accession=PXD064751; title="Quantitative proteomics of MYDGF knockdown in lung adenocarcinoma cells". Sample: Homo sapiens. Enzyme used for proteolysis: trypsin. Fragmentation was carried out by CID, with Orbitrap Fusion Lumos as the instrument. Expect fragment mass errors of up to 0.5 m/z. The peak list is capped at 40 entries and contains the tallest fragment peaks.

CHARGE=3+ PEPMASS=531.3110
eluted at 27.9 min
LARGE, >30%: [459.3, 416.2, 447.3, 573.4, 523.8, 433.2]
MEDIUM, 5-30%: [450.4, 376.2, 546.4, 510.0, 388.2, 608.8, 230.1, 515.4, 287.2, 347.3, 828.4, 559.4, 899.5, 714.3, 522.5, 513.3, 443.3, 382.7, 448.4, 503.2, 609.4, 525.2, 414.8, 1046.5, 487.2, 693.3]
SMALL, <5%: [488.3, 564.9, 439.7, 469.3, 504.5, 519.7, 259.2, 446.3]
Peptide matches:
1. [+229.1629]-EELLNAM[+15.9949]VAK[+229.1629] (confidence 0.99)
Elemental formula: C64[13C]8H124N14[15N]2O21S | Explained intensity: 41% | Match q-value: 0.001 | Source protein: Coronin-7 (CORO7, P57737) | Position in protein: 894-903 | Precursor neutral mass: 1590.911 Da | Stretches of unproven order: E1-L4
Explained peaks: y4^2+ at 347.3, y1 at 376.2, y5^2+ at 382.7, b5^2+ at 414.8, y6^2+ at 439.7, y2 at 447.3, y2 isotope at 448.4, b6^2+ at 450.4, b7^2+ at 523.8, y3 at 546.4, b8^2+ at 573.4, y4 at 693.3, b4 at 714.3, b5 at 828.4, b6 at 899.5, b7 at 1046.5